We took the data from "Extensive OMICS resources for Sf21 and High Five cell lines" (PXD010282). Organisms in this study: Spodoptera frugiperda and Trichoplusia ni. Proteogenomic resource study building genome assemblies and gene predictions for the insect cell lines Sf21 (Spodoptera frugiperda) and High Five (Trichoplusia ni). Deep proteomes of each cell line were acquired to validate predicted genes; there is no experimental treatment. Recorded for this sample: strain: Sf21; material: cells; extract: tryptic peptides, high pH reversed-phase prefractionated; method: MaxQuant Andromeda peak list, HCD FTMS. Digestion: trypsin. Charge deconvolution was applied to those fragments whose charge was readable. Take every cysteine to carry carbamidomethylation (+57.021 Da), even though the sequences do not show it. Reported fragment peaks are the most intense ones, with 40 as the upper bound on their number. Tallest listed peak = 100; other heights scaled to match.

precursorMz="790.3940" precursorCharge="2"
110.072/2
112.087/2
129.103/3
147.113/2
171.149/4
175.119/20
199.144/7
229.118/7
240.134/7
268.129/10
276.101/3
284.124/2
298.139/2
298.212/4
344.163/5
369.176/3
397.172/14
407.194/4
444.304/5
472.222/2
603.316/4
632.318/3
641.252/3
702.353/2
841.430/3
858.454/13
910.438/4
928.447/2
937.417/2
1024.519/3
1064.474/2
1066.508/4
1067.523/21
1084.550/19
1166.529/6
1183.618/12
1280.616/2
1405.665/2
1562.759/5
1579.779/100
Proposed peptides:
1. (-17.03)-QGVEVPEGQNDLRR - high
Monoisotopic mass: 1578.7750 Da | Precursor error: -1.0 ppm | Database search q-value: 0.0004 | Measured neutral mass: 1578.773 Da | Residues the ladder does not order: Q1-V3, P6-E7, G8-D11, L12-R13
Assignments: 112.087 (Imm-R-17), 175.119 (y1), 240.134 (a3), 268.129 (b3), 284.124 (int(PEG)), 369.176 (a4), 397.172 (b4), 444.304 (y3), 641.252 (int(PEGQND)), 841.430 (y7-17), 858.454 (y7), 1067.523 (y9-17), 1084.550 (y9), 1183.618 (y10), 1405.665 (b13), 1579.779 (precursor)